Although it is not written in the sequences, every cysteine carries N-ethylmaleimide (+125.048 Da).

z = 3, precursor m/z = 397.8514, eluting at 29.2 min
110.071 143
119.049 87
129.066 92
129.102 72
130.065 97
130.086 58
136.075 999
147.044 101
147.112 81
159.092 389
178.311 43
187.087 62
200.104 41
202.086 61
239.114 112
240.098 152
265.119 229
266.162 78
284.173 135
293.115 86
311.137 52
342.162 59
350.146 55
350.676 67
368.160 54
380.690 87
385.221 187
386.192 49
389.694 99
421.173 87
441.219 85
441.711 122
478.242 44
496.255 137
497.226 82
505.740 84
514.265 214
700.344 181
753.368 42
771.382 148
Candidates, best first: {"YEQAWETHK": "99%"}
PTMs: none | Theoretical neutral mass: 1190.5356 Da | Explained intensity: 79% | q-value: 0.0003 | Measured neutral mass: 1190.532 Da | Cleavage: one end was not made by the enzyme | Residues the ladder does not order: Y1-E2
Ions assigned: imm H 110.071 | y1-H2O 129.102 | y1-NH3 130.086 | imm Y 136.075 | y1 147.112 | imm W 159.092 | internal-QA 200.104 | internal-TH 239.114 | a2 265.119 | y2-H2O 266.162 | y2 284.173 | b2 293.115 | y5-NH3++ 342.162 | internal-ETH-H2O 350.146 | y5++ 350.676 | internal-ETH 368.160 | y3 385.221 | y6++ 386.192 | b3 421.173 | y7-H2O++ 441.219 | y7-NH3++ 441.711 | y4-H2O 496.255 | y8-H2O++ 505.740 | y4 514.265 | y5 700.344 | y6-H2O 753.368 | y6 771.382

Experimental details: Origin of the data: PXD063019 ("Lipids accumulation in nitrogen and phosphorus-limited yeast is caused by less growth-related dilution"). The study covers Yarrowia lipolytica and Rhodotorula toruloides. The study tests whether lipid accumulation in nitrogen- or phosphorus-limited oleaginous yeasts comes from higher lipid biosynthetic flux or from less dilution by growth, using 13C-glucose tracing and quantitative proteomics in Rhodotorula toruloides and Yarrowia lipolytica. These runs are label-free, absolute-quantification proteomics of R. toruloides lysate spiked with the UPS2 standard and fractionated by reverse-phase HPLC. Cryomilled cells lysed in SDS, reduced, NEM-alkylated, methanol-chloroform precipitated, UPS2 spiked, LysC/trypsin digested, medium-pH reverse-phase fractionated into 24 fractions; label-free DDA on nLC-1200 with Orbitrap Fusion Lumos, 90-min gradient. Sample details: strain: IFO0880; material: cells; method: label-free data-dependent acquisition, Orbitrap Fusion Lumos. Proteins were proteolysed with trypsin. Which fragmentation method? HCD.